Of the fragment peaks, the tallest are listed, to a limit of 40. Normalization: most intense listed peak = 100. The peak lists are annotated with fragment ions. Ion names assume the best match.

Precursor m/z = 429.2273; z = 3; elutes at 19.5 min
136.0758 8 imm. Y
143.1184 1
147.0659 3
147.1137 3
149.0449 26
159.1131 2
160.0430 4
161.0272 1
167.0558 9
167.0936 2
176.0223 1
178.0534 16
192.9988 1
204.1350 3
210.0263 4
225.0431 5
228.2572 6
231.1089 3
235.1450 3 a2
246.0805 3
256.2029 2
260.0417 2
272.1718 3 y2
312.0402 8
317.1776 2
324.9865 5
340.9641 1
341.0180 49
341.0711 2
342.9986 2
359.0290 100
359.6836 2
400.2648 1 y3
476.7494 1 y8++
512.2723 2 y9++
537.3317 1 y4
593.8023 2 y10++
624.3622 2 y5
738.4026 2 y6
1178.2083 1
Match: VYADVNSHKPR (0.90)
Modifications: none
Error: +2.0 ppm
Share of listed intensity explained: 9%
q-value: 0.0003
Precursor neutral mass: 1284.660 Da
Residues whose order the peaks leave open: D4-V5, P10-R11

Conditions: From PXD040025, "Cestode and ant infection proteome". Sampled organism(s): Temnothorax nylanderi. Digestion protease: trypsin. The fragmentation method was HCD, and the measurements were made on Q Exactive HF.